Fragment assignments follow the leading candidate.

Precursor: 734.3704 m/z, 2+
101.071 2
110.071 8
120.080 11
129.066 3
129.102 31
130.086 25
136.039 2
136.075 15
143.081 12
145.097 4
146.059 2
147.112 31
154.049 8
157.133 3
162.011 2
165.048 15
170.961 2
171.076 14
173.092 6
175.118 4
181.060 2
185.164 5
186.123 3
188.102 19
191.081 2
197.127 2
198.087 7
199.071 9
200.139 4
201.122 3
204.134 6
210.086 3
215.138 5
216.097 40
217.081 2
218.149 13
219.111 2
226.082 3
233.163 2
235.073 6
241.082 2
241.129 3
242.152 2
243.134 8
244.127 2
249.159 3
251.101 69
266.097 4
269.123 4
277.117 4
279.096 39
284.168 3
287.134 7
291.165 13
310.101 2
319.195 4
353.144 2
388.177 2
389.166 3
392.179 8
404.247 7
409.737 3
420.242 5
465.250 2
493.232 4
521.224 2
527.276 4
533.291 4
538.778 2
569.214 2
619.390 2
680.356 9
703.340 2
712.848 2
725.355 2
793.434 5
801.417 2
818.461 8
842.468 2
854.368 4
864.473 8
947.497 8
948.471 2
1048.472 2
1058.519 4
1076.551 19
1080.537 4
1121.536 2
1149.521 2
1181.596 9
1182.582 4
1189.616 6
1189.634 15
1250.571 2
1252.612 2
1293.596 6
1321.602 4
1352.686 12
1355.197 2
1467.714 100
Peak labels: 129.10 (y1-H2O) | 130.09 (y1-NH3) | 136.08 (imm Y) | 147.11 (y1) | 200.14 (y2-H2O) | 201.12 (y2-NH3) | 218.15 (y2) | 251.10 (a2) | 279.10 (b2) | 319.20 (y3) | 392.18 (b3) | 409.74 (y7^2) | 420.24 (y4) | 465.25 (y8-H2O^2) | 521.22 (b4) | 538.78 (y9^2) | 725.36 (prec-H2O^2) | 818.46 (y7) | 947.50 (y8) | 1048.47 (b8) | 1076.55 (y9) | 1121.54 (a9) | 1149.52 (b9) | 1189.63 (y10) | 1250.57 (b10) | 1321.60 (b11) | 1352.69 (y11) | 1467.71 (prec)
Possible sequences:
#1 DYLEELRETTAK (almost certain, 99%)
Modified residues: none | Molecular formula: C63H102N16O24 | Theoretical neutral mass: 1466.7253 Da | Error: +0.7 ppm | Matched intensity: 54% | Protein match: Septin (DASC09_051710, A0AAV5QTF7) | Location: 332-343

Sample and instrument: Digest: trypsin. Acquisition instrument: Q Exactive. Where isotope peaks gave a fragment's charge, it was converted to its singly charged m/z.